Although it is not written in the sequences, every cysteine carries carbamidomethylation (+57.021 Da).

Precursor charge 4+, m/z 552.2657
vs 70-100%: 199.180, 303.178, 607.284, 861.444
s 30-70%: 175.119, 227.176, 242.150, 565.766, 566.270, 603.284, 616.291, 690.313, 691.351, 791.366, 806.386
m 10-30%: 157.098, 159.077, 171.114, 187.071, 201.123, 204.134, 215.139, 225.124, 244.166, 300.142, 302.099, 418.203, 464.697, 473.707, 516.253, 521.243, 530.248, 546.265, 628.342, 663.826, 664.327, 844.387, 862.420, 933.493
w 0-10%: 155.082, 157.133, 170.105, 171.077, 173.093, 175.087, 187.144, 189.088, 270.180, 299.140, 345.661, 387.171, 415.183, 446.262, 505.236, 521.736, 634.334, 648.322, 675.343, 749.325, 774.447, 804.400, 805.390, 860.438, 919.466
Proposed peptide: DRDYHGTTIATLATSGQDQR, probability 99%
Calculated mass: 2205.0410 Da
Error: -3.3 ppm
Matched intensity: 51%
Backbone bonds with an ion: 11 of 19
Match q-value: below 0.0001
Organism: Paracoccus denitrificans
Measured neutral mass: 2205.034 Da
What each peak is:
303.178  y2
607.284  b11-H2O++
690.313  y6
603.284  y5
791.366  y7
175.119  y1
566.270  b10++ iso1
616.291  b11++
565.766  b10++
530.248  b9++
473.707  b8++
159.077  int GT
521.243  b9-H2O++
215.139  int TI
464.697  b8-H2O++
844.387  y8-H2O
664.327  b12-H2O++ iso1
663.826  b12-H2O++
418.203  y3
546.265  y4
187.144  int TI-CO
173.093  int AT
155.082  int AT-H2O
171.077  int TS-H2O
521.736  b9-NH3++
345.661  y6++
189.088  int TS

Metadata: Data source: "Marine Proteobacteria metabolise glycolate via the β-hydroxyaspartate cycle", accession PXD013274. The material is from Paracoccus denitrificans PD1222. Sample details: strain: PD1222; material: cells; time: mid-exponential phase; extract: SDS lysate, tryptic peptides (SP3). The sample was digested using trypsin. Spectra were acquired on Q Exactive.